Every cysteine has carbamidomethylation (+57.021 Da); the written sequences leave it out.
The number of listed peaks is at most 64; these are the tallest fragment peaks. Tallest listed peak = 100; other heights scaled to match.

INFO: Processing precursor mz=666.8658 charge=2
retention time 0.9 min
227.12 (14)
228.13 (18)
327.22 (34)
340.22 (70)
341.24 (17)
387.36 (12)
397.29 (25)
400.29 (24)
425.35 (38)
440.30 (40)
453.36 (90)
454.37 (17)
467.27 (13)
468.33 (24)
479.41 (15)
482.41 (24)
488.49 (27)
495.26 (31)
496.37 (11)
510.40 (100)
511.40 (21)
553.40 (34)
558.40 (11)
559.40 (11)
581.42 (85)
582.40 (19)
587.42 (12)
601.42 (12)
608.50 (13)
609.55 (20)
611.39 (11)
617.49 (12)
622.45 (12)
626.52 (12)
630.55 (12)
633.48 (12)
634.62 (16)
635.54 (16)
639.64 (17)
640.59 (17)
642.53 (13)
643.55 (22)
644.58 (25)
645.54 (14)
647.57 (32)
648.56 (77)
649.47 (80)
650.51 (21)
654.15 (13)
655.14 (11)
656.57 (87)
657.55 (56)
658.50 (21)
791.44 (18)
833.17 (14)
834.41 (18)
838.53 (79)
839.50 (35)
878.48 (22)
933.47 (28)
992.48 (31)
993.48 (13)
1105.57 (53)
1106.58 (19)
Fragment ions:
- y3 +IVR, 387.36
- y5 +SL, 587.42
- y7 +GM(ox), 791.44
- y8 +S, 878.48
- y9 +N, 992.48
- y10 +L, 1105.57
- y10 2+, 553.40
- y11 2+ +Q, 617.49
- b2 +VQ, 228.13
- y4-H2O, 482.41
- y9 isotope, 993.48
- y10 isotope, 1106.58
Ranked matches:
1. VQLNSGM(ox)SLIVR (0.99)
Molecular formula: C56H101N17O18S
Calculated mass: 1331.7231 Da
Share of listed intensity explained: 15%
Bond coverage: 7 of 11
Neutral mass: 1331.717 Da
Residues the ladder does not order: G6-M7, S8-L9, I10-R12

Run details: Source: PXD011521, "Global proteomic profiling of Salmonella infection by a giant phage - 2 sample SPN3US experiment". Proteolytic enzyme: trypsin. For these measurements the instrument was LTQ Orbitrap Velos. Expect fragment mass errors of up to 0.5 m/z.